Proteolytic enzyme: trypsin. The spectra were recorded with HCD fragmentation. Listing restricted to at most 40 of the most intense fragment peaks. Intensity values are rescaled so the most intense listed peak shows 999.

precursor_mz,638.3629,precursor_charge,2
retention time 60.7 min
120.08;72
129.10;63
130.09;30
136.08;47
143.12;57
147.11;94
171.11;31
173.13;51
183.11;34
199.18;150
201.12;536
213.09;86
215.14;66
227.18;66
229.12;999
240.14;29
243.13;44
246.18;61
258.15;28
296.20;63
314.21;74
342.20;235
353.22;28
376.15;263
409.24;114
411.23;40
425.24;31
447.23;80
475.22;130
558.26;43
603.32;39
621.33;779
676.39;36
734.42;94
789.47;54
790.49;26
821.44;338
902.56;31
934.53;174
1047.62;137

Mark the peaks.
229.12 b(2)
621.33 y(5)
201.12 a(2)
821.44 y(7)
376.15 int. PDY
342.20 b(3)
934.53 y(8)
199.18 int. LL-CO
1047.62 y(9)
475.22 int. PDYV
409.24 y(3)
734.42 y(6)
147.11 y(1)
213.09 int. PD
314.21 a(3)
227.18 int. LL
215.14 int. EL-CO
129.10 y(1)-H2O
246.18 y(2)
136.08 Imm-Y
243.13 int. EL
411.23 y(7)++
603.32 y(5)-H2O
130.09 y(1)-NH3

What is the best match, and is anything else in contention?
VELLSIPDYVK
How sure: confident, 99%
Apparently also in the isolation window: GISLILSTEIVK [z=2] - b(2) 171.11, b(3) 258.15, y(6) 676.39, y(7) 789.47, y(8) 902.56